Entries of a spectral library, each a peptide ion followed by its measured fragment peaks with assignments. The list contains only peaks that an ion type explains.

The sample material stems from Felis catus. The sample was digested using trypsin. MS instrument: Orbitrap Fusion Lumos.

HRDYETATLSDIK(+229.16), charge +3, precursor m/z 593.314
110.0706 13 immonium H
201.1224 6 int LS
230.1687 21 whole tag
294.1653 6 b2+
351.1522 11 b5++
376.2740 78 y1+
392.6702 33 b6-H2O++
401.6758 33 b6++
409.1933 6 b3+
428.1892 24 b7-H2O++
437.1943 33 b7++
478.7127 72 b8-H2O++
487.7173 23 b8++
489.3575 75 y2+
535.2545 7 b9-H2O++
604.3843 50 y3+
691.4156 100 y4+
701.2979 30 b5+
784.3326 16 b6-H2O+
802.3443 14 b6+
804.4989 25 y5+
845.3851 16 a7+
873.3802 27 b7+
905.5444 6 y6+
946.4332 15 a8+
956.4182 51 b8-H2O+
974.4271 25 b8+
1289.5693 7 b11+
Est. probability: 99%

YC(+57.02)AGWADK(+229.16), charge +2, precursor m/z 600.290
133.0425 6 immonium C(cam)
136.0750 58 immonium Y
159.0910 9 immonium W
204.0793 6 int C(+57.02)A-CO
230.1692 65 whole tag
232.0743 10 int C(+57.02)A
244.1063 6 int GW
289.0953 19 int C(+57.02)AG
296.1051 15 a2+
315.1435 7 int AGW
324.1001 25 b2+
376.2746 91 y1+
395.1377 8 b3+
452.1603 5 b4+
491.3010 48 y2+
562.3380 100 y3+
748.4174 33 y4+
805.4377 68 y5+
876.4750 73 y6+
Est. probability: 99%

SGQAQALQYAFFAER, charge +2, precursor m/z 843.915
101.0705 39 immonium Q
120.0804 17 immonium F
136.0751 18 immonium Y
145.0601 26 b2+
175.1183 44 y1+
186.0865 14 int GQ
200.1015 21 int QA
245.1270 17 a3+
273.1184 61 b3+
327.1281 13 b4-NH3+
344.1555 33 b4+
375.1966 15 y3+
382.1725 14 int YAF
522.2666 20 y4+
669.3347 28 y5+
740.3719 35 y6+
903.4333 72 y7+
1014.4678 30 y8-NH3+
1031.4912 92 y8+
1144.5742 99 y9+
1215.6099 100 y10+
1343.6688 44 y11+
1414.7058 32 y12+
Est. probability: 99%

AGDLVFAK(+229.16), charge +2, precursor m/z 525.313
120.0802 13 immonium F
185.1642 5 int LV-CO
213.1591 5 int LV
230.1694 43 whole tag
244.0920 40 b3+
286.1389 5 int GDL
329.1811 21 a4+
357.1758 14 b4+
376.2747 41 y1+
447.3118 40 y2+
594.3795 100 y3+
693.4480 30 y4+
Est. probability: 99%